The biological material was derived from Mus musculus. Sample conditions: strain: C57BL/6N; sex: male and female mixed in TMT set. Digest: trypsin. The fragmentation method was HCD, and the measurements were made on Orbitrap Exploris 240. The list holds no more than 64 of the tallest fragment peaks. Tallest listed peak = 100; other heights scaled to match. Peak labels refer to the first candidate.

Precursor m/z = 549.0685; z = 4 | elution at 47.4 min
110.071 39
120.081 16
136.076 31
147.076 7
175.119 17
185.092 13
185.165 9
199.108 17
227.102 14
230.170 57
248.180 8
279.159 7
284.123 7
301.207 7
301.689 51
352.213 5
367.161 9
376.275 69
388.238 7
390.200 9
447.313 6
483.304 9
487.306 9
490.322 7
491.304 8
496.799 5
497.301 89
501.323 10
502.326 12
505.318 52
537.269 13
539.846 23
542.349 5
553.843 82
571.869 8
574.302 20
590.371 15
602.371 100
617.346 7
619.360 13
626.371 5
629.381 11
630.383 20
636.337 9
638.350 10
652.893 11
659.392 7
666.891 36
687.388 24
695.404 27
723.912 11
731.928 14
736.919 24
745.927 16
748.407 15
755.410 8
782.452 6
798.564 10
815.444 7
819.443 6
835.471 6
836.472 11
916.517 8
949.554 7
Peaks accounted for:
376.275	y(1) +K(tmt)
505.318	y(2) +E
602.371	y(3) +P
301.689	y(3)^2
352.213	y(4)^2 +T
390.200	b(1) +(tmt)-C(cam)
537.269	b(2) +F
636.337	b(3) +V
497.301	b(4)^2 +K(tmt)
553.843	b(5)^2 +L
666.891	b(7)^2 +PE
695.404	b(8)^2 +G
745.927	b(9)^2 +T
487.306	y(2)-18
736.919	b(9)-18^2
199.108	int. TP
227.102	int. PE
284.123	int. PEG
120.081	imm. F
230.170	cleaved tag
Candidate sequences:
* (tmt)-C(cam)FVK(tmt)LPEGTTPEK(tmt) [confident, 99%]
Chemical formula: C91[13C]12H168N19[15N]3O27S | Error: -1.6 ppm | Backbone bonds with an ion: 11 of 12 | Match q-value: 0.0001 | From protein: Serotransferrin (Tf, Q921I1) | Residues: 655-667 | Neutral mass: 2192.245 Da | Order taken from the database: P6-E7